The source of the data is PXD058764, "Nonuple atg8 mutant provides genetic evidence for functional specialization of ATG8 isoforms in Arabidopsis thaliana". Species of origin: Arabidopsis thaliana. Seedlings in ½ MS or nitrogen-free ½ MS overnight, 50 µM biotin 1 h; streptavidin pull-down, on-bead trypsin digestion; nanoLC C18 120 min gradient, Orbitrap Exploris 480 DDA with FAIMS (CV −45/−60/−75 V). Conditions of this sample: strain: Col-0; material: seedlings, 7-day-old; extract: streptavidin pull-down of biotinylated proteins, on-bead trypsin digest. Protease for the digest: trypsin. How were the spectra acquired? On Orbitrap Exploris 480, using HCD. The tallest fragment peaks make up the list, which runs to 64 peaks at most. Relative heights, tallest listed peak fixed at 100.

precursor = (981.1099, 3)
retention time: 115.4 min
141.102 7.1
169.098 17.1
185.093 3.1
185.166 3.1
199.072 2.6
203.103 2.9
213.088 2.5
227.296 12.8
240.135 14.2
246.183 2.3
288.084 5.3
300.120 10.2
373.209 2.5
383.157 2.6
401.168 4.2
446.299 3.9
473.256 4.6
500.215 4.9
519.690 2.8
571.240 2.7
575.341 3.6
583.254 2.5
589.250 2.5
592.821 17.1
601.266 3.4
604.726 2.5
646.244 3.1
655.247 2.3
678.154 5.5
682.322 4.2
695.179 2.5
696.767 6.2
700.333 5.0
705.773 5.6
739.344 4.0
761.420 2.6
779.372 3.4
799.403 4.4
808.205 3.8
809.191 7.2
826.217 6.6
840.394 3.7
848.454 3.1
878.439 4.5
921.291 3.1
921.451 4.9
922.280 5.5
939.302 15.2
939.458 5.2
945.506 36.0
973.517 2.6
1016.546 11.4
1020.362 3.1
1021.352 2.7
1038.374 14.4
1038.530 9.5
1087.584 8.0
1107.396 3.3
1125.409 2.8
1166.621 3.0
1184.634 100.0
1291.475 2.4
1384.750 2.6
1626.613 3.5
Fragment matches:
y2: 246.183
y4: 446.299
y5: 575.341
y6: 761.420
y7: 848.454
y8: 945.506
y8^2: 473.256
y9: 1016.546
y10: 1087.584
y11: 1184.634
y11^2: 592.821
y13: 1384.750
b3: 288.084
b7: 695.179
b8: 826.217
b9: 939.302
b10: 1038.374
b11: 1125.409
y11-H2O: 1166.621
b7-NH3: 678.154
b8-H2O: 808.205
b8-NH3: 809.191
b9-H2O: 921.291
b9-NH3: 922.280
b10-H2O: 1020.362
b10-NH3: 1021.352
b11-H2O: 1107.396
b16-H2O: 1626.613
int(PA-CO): 141.102
int(PA): 169.098
int(PS): 185.093
int(TT): 203.103
int(PAA): 240.135
int(PSWE): 500.215
int(PSWET): 601.266
int(PSWETV): 700.333
Ranking:
- N(+0.98)GDC(+45.99)SNGMIVSTTTESIPAAPSWETVVK - 0.85
- anything else - 0.15
PTMs: deamidation on N1 and methylthio (MMTS) blocking on C4
Formula: C123H197N31O46S3
Share of listed intensity explained: 74%
Bonds covered: 16 of 27
Precursor neutral mass: 2940.308 Da
Order not shown by the fragments: N1-D3, C4-G7, T12-E15, S16-I17, T25-V26, V27-K28